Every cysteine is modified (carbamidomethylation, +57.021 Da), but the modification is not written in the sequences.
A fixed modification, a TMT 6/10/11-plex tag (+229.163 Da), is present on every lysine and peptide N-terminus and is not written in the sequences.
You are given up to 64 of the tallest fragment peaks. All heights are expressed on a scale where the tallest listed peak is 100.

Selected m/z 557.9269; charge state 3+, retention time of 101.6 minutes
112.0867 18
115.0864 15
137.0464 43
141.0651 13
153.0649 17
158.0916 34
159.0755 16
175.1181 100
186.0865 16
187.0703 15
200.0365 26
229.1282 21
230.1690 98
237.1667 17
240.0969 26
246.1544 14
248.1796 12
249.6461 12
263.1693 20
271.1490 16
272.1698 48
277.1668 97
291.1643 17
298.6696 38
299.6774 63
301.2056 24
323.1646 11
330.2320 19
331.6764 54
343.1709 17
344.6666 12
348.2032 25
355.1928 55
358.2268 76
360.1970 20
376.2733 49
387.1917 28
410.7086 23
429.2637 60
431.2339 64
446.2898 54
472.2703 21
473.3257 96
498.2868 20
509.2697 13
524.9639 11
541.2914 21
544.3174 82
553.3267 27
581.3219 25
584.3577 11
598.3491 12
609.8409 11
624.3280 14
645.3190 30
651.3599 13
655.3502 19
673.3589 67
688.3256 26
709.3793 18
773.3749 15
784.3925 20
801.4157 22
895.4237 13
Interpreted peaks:
175.1181 y1
246.1544 y2
360.1970 y3
431.2339 y4
544.3174 y5
673.3589 y6
801.4157 y7
358.2268 b1
429.2637 b2
158.0916 y1-17
229.1282 y2-17
343.1709 y3-17
655.3502 y6-18
784.3925 y7-17
498.2868 b3-98
645.3190 b4-98
773.3749 b5-98
330.2320 a1
112.0867 Imm-R-17
230.1690 whole tag
Likeliest peptide: QAS[Phospho]M[Oxidation]QQELANAR
How sure: 99%
Mods: phosphorylation on S3 and oxidation on M4; Precursor error: -3.7 ppm; Backbone bonds with an ion: 9 of 11; Organism: Chlamydomonas reinhardtii; Neutral mass: 1670.759 Da

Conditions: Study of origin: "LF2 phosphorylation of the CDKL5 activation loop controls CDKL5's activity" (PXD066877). Source organism: Chlamydomonas reinhardtii. Proteins were digested with trypsin. Note that fragmentation was by HCD.